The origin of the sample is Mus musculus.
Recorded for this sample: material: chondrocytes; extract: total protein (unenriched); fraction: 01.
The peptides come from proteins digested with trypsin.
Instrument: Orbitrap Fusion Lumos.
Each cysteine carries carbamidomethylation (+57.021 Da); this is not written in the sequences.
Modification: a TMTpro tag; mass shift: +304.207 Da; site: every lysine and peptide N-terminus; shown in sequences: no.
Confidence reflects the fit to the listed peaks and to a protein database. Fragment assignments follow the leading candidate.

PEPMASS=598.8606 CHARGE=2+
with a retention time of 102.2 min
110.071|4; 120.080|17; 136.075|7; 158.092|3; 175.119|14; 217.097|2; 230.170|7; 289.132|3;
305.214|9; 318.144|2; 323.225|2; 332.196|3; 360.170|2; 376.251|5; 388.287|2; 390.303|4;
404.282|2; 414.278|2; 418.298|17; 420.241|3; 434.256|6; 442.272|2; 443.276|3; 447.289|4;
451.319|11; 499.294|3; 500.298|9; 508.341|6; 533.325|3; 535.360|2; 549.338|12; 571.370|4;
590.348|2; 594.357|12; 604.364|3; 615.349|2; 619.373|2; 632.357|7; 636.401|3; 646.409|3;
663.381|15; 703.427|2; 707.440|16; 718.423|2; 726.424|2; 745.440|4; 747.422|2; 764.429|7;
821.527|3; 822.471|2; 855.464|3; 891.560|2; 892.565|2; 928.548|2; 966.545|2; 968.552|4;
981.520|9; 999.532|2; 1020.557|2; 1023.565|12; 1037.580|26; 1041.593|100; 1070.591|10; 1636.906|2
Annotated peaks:
y1	175.119
b1	376.251
b2	447.289
b3	594.357
b4	707.440
b6	891.560
y1-NH3	158.092
y2-NH3	289.132
y3-NH3	360.170
parent-NH3^2	590.348
imm F	120.080
intact tag	305.214
Sequence: AAFLLAMR
Confidence in the match: 99%
Precursor error: -0.5 ppm
Matched intensity: 20%
Bond coverage: 6 of 7
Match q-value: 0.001
Protein match: Cullin-7 (Cul7, Q8VE73)
Position in protein: 1170-1177
Taxon: Mus musculus
Observed mass: 1195.707 Da
Residues whose order the peaks leave open: L5-A6